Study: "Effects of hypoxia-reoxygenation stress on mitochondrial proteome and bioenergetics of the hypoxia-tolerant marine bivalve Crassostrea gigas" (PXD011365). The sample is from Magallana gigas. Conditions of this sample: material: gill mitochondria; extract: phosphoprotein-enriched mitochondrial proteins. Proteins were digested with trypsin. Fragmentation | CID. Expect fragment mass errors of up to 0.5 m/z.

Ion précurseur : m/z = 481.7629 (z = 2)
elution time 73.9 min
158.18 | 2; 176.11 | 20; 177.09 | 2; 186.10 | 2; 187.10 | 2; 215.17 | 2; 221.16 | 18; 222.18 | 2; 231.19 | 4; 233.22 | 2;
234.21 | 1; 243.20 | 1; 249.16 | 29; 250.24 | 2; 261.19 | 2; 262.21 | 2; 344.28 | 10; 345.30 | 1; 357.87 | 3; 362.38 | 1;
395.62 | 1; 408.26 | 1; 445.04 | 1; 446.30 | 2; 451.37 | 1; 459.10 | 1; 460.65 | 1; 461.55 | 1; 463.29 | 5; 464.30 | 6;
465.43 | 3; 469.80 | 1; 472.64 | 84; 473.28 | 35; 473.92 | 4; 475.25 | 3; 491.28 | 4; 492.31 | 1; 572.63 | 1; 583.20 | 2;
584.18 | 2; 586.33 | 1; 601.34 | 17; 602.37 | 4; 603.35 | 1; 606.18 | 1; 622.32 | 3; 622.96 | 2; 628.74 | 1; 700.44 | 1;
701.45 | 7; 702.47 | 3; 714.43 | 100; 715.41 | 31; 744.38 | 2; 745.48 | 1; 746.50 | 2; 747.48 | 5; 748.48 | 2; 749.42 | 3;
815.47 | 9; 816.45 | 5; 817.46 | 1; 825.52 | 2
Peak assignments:
ion	m/z
y5	601.34
y6	714.43
y6²⁺	357.87
y7	815.47
b2	249.16
b4	491.28
b6	701.45
b7	816.45
b2-H2O	231.19
b3-H2O	344.28
a2	221.16
a4	463.29
p-H2O²⁺	472.64
b4 iso1	492.31
y5 iso1	602.37
b6 iso1	702.47
y6 iso1	715.41
b7 iso1	817.46
Assignment: FTLEPIDK (near certain)
PTMs: none | Elemental formula: C45H71N9O14 | Calculated monoisotopic mass: 961.5120 Da | Share of listed intensity explained: 71% | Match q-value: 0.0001 | Species: Magallana gigas | Neutral mass: 961.511 Da